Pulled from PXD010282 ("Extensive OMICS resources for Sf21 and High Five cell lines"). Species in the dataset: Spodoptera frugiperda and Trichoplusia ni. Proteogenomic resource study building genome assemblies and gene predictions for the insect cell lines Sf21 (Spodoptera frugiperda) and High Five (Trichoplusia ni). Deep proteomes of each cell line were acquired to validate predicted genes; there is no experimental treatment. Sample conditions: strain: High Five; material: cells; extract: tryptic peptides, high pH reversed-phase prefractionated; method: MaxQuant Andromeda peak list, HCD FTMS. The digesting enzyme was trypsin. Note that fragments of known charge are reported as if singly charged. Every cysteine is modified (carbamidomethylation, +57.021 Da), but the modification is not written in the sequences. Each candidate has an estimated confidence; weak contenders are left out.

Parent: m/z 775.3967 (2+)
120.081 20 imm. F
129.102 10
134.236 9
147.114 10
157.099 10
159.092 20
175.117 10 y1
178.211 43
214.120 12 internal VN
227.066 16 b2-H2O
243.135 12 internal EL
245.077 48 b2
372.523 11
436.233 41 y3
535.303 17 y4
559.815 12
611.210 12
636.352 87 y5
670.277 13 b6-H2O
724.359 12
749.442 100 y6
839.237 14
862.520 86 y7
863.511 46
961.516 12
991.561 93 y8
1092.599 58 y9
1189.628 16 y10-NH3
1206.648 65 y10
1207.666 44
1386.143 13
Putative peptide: EDVNTELLTVFNR
Match confidence: 99%
Formula: C67H108N18O24; Mass error: +0.3 ppm; Backbone bonds with an ion: 10 of 12; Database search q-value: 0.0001; Source protein: Acyl-CoA synthetase family member 3, mitochondrial (LOC113494291, A0A7E5VJJ2); Position in protein: 44-56; Residues the ladder does not order: E1-D2, F11-N12